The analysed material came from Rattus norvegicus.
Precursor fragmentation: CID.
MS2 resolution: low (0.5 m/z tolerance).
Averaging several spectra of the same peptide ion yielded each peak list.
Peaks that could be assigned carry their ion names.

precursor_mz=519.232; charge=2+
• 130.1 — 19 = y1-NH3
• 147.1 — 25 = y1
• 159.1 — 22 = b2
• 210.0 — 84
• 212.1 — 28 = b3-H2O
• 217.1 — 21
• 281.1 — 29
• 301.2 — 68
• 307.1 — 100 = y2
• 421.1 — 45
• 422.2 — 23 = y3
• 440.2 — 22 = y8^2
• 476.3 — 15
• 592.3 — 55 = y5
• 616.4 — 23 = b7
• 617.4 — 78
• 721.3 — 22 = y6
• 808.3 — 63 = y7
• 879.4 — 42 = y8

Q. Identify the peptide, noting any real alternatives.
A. {"ASASEAVDC[Carbamidomethyl]K": 0.99}